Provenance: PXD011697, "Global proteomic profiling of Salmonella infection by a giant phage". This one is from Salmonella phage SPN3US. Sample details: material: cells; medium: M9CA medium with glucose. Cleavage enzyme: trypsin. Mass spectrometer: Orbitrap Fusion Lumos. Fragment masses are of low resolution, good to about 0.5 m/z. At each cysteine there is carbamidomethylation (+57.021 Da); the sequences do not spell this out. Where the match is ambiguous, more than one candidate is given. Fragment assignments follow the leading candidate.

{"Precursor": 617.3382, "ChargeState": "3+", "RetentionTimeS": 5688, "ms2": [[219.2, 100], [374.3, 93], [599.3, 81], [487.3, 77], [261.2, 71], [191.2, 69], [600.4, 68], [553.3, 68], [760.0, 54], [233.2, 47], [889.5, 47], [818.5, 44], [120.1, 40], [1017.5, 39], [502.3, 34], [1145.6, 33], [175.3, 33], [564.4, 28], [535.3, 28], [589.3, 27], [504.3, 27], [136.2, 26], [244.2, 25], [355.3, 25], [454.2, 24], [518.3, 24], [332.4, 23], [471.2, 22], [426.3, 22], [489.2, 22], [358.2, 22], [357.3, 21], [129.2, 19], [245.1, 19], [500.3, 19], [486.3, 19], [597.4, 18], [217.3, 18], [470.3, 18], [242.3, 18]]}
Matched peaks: y1 175.3, y3 374.3, y4 487.3, y4²⁺ 244.2, y5 600.4, y6 818.5, y7 889.5, y8 1017.5, y9 1145.6, y12²⁺ 760.0, b2 219.2, y3-NH3 357.3, y4-NH3 470.3, a2 191.2, a5 or y9-H2O²⁺ 564.4, imm(F) 120.1, imm(Y) 136.2
Call: AFIPYIQQAW(+31.99)ILAQR
Confidence in the match: 90%
Runners-up: nothing close
PTMs: dioxidation on W10 | Elemental formula: C88H132N22O22 | Error: +2.2 ppm | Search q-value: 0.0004 | Observed mass: 1848.993 Da